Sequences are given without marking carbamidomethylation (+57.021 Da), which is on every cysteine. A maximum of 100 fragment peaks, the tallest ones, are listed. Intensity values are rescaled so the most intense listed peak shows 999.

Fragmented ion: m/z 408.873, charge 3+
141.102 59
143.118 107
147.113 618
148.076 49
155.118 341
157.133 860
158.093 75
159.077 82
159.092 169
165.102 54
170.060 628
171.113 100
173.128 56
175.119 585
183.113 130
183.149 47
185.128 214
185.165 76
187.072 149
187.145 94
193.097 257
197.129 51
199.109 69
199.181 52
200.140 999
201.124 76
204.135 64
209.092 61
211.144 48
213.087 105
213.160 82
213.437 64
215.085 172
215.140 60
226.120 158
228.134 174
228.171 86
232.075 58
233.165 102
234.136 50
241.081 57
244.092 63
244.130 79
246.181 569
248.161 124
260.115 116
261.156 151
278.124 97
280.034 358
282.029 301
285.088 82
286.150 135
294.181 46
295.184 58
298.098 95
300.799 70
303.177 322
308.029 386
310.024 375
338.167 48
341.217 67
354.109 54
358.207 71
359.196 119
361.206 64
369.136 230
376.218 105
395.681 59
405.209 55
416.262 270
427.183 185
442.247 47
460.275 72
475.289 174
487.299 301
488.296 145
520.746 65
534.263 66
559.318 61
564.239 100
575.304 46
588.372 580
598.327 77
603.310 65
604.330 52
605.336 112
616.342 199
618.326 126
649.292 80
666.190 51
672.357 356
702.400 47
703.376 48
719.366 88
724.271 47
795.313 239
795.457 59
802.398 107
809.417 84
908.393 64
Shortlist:
* ALACHPDVDVK, probability 99%
PTMs: only the fixed ones
Molecular formula: C52H85N15O17S
Calculated mass: 1223.5969 Da
Bond coverage: 8 of 10
Measured neutral mass: 1223.597 Da
Peak annotations:
ion	m/z
a2	157.133
y1	147.113
y2	246.181
y6	672.357
b2	185.128
a3	228.171
y7	809.417
y4	460.275
y9^2+	520.746
y3	361.206
y7^2+	405.209
y5	575.304

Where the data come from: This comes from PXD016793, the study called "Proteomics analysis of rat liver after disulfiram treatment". The biological material was derived from Rattus norvegicus. Sample conditions: strain: Sprague-Dawley; material: liver; treatment: none (standard diet alone); dose: 0 mg/kg body weight; medium: standard diet; time: 12 weeks. Digestion was done with trypsin. How were the spectra acquired? On Q Exactive, using HCD.